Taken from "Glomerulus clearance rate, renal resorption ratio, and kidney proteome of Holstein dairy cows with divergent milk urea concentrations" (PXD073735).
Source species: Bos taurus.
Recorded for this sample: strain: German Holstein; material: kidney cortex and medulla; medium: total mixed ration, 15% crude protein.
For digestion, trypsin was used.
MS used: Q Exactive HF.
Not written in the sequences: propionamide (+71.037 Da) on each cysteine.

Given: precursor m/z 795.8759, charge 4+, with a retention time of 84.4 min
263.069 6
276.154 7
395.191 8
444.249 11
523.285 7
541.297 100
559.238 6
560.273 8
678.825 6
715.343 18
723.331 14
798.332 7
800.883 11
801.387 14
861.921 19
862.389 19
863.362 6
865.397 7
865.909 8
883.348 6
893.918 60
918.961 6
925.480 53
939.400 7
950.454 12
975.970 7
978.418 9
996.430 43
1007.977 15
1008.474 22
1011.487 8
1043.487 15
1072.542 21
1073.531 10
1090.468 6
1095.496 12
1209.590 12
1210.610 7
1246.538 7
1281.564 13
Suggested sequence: ALIDM[Oxidation]YSEGVADLGEMIM[Oxidation]HFPLCPPAEK
Confidence: moderate
Competing matches: ALIDM[Oxidation]YSEGVADLGEM[Oxidation]IMHFPLCPPAEK (very low)
The site of the modification is ambiguous.
Protein match: Glutathione S-transferase A1 (GSTA1, Q28035) | Taxon: Bos taurus
Fragment matches under the best match: 263.069: int. DM[Oxidation], 276.154: y2, 395.191: int. PPAE, 444.249: y4, 523.285: y5-H2O, 541.297: y5, 560.273: b5, 678.825: y11^2, 715.343: y6, 723.331: b6, 800.883: y13^2, 801.387: y13^2 isotope, 861.921: y15-CH4SO^2, 865.397: y14^2, 893.918: y15^2, 925.480: y8, 939.400: b8, 950.454: y16^2, 975.970: y17-CH4SO^2, 978.418: b9-H2O, 996.430: b9, 1007.977: y17^2, 1008.474: y17^2 isotope, 1011.487: y18-CH4SO^2, 1043.487: y18^2, 1072.542: y9, 1095.496: b10, 1209.590: y10, 1281.564: b12